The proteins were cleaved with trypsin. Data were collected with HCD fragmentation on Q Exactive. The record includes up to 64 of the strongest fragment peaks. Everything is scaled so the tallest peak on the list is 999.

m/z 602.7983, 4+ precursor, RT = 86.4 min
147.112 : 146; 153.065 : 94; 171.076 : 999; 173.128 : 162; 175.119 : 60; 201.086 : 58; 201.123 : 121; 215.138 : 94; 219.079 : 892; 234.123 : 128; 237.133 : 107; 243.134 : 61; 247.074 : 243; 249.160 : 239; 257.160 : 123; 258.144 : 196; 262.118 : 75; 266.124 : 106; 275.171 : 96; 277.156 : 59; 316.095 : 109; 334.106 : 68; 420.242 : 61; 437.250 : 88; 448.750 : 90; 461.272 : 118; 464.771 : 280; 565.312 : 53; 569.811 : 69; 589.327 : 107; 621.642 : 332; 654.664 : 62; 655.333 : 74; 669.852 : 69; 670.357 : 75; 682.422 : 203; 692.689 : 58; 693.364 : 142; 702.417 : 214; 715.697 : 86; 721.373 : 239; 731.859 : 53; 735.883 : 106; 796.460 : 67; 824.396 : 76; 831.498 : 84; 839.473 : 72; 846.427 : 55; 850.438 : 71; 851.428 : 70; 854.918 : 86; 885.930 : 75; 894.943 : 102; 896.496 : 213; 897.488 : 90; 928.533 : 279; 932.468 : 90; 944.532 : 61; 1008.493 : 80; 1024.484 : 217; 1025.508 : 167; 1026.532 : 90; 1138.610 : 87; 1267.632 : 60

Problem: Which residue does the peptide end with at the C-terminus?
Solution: Lysine, written K.

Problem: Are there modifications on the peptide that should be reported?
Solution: Modifications to report: none.

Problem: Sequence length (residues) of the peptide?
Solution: A total of 21 residues.

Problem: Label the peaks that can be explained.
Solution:
y1 +K	147.112
y2 +Q	275.171
y4 +SV	461.272
y5 +Q	589.327
y6 +L	702.417
y7 +H	839.473
y7(2+)	420.242
y8 +G	896.496
y8(2+)	448.750
y10 +LE	1138.610
y10(2+)	569.811
y12(2+) +AE	669.852
y16(3+)	621.642
y17(3+) +V	654.664
y19(3+) +SL	721.373
b2 +DM	247.074
b3 +S	334.106
y2-18	257.160
y2-17	258.144
y9-17	1008.493
y15-17(2+)	854.918
b3-18	316.095
a2	219.079
int SL-28	173.128
int AE	201.086
int SL	201.123
int EL-28	215.138
int VH	237.133
int EL	243.134
int HQ	266.124
int SLVH	437.250
y12(2+) 13C	670.357

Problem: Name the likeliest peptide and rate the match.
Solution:
* DMSLVHQQMAELEGHLQSVQK: very high

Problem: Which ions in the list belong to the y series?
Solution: y1, y2, y4, y5, y6, y7, y8, y10, y12, y16, y17 and y19.

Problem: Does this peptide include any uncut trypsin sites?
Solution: No.